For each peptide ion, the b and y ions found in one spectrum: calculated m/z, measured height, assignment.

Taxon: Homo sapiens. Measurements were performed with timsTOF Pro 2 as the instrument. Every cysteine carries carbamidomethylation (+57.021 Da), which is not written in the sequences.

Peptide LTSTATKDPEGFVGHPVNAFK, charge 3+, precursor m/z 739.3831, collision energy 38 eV
-----
	mz:435.2350 int:40 = y8^2
	mz:484.7693 int:57 = y9^2
	mz:578.3297 int:43 = y5
	mz:586.8142 int:55 = y11^2
	mz:674.3432 int:15 = b13^2
	mz:675.3824 int:100 = y6
	mz:699.8619 int:43 = y13^2
	mz:757.3754 int:81 = y14^2
	mz:771.3834 int:64 = b15^2
	mz:821.4229 int:45 = y15^2
	mz:869.4440 int:39 = b17^2
	mz:869.4628 int:40 = y8
	mz:871.9467 int:51 = y16^2
	mz:907.4652 int:33 = y17^2
	mz:926.4654 int:61 = b18^2
	mz:968.5312 int:14 = y9
	mz:1001.5051 int:39 = y19^2
	mz:1035.5182 int:45 = b20^2
	mz:1172.6211 int:53 = y11
	mz:1248.6107 int:41 = b12
	mz:1347.6791 int:7 = b13
	mz:1398.7164 int:21 = y13
-----

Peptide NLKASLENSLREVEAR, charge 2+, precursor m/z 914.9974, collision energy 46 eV
-----
	mz:246.1561 int:92 = y2
	mz:474.2671 int:29 = y4
	mz:756.4250 int:64 = b7
	mz:959.5269 int:100 = y8
	mz:1073.5698 int:49 = y9
	mz:1355.7278 int:38 = b12
	mz:1583.8387 int:26 = b14
	mz:1654.8759 int:83 = b15
-----

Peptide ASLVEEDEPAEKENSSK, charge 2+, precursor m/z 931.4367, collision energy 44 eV
-----
	mz:371.2289 int:100 = b4
	mz:744.3410 int:69 = b7
	mz:873.3836 int:76 = b8
	mz:989.4898 int:61 = y9
	mz:1491.6445 int:63 = y13
-----

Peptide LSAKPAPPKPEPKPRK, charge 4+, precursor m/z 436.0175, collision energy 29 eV
-----
	mz:400.2554 int:29 = b4
	mz:400.2667 int:56 = y3
	mz:426.2585 int:62 = y7^2
	mz:497.3082 int:69 = b5
	mz:528.3616 int:50 = y4
	mz:538.8324 int:83 = y9^2
	mz:568.3453 int:20 = b6
	mz:587.3588 int:100 = y10^2
	mz:625.4144 int:39 = y5
	mz:671.3981 int:64 = b13^2
	mz:671.4037 int:88 = y12^2
	mz:754.4570 int:18 = y6
	mz:851.5098 int:62 = y7
	mz:890.5458 int:43 = b9
	mz:979.6047 int:47 = y8
	mz:1076.6575 int:22 = y9
	mz:1173.7102 int:74 = y10
-----

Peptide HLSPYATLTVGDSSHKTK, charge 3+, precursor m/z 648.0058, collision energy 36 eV
-----
	mz:430.2170 int:71 = y8^2
	mz:442.2372 int:37 = b8^2
	mz:479.7513 int:60 = y9^2
	mz:492.7611 int:51 = b9^2
	mz:513.3143 int:80 = y4
	mz:530.2751 int:74 = y10^2
	mz:598.2984 int:45 = b5
	mz:669.3355 int:57 = b6
	mz:687.3784 int:13 = y6
	mz:770.3832 int:34 = b7
	mz:802.4053 int:55 = y7
	mz:802.9175 int:54 = y15^2
	mz:846.4336 int:100 = y16^2
	mz:859.4268 int:84 = y8
	mz:883.4672 int:20 = b8
	mz:902.9756 int:54 = y17^2
	mz:958.4952 int:31 = y9
	mz:984.5149 int:37 = b9
	mz:1059.5430 int:25 = y10
	mz:1083.5834 int:24 = b10
	mz:1273.6747 int:40 = y12
	mz:1344.7118 int:48 = y13
-----

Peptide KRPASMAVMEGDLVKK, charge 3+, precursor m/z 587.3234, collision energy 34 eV
-----
	mz:371.7051 int:27 = b7^2
	mz:374.2762 int:40 = y3
	mz:421.2393 int:89 = b8^2
	mz:453.2932 int:55 = b4
	mz:460.2495 int:65 = y8^2
	mz:486.7595 int:70 = b9^2
	mz:487.3603 int:51 = y4
	mz:540.3253 int:46 = b5
	mz:551.2808 int:81 = b10^2
	mz:602.3872 int:33 = y5
	mz:654.3385 int:29 = y12^2
	mz:659.4086 int:64 = y6
	mz:671.3657 int:74 = b6
	mz:693.8470 int:46 = b13^2
	mz:742.4028 int:72 = b7
	mz:743.3812 int:45 = b14^2
	mz:788.4512 int:100 = y7
	mz:816.4340 int:85 = y15^2
	mz:841.4713 int:38 = b8
	mz:919.4918 int:32 = y8
	mz:972.5118 int:23 = b9
	mz:1018.5601 int:36 = y9
	mz:1089.5973 int:54 = y10
	mz:1307.6698 int:39 = y12
-----